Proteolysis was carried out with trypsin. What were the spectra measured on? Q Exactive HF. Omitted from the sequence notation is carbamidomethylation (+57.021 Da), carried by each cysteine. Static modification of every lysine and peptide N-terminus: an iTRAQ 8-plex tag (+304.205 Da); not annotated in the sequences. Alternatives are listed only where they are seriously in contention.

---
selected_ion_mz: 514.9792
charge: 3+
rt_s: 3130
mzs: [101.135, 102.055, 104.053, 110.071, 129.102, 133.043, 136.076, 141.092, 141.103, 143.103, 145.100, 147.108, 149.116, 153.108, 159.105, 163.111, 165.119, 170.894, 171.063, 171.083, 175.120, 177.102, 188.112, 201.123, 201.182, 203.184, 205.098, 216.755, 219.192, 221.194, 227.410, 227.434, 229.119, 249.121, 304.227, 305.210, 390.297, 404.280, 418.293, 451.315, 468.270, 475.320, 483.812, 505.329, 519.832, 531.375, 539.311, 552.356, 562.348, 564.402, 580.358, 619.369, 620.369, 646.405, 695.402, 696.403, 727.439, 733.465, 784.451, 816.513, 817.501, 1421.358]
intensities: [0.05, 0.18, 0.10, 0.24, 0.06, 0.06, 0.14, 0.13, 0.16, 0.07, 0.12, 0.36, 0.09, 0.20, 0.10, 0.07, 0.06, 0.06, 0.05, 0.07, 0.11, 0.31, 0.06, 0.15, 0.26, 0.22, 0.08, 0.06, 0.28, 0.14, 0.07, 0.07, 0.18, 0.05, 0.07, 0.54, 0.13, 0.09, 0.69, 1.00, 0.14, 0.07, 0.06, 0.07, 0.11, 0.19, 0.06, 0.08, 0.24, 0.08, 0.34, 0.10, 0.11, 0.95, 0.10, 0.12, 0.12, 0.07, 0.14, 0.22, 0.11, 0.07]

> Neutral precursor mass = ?
Neutral mass: 1541.916 Da; formula: (m/z − 1.00728) × 3.

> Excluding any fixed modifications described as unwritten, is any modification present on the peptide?
No modification to report.

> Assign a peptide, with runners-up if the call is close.
ILDLGFEK (99%)

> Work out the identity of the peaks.
102.055 -> Imm-E; 305.210 -> tag ion; 390.297 -> a1; 418.293 -> b1; 451.315 -> y1; 531.375 -> b2; 562.348 -> y2-H2O; 580.358 -> y2; 646.405 -> b3; 727.439 -> y3; 784.451 -> y4; 816.513 -> b5

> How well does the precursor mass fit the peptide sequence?
The calculated m/z comes out at 514.9832, for an error of -7.8 ppm.

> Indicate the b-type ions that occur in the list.
b1, b2, b3 and b5.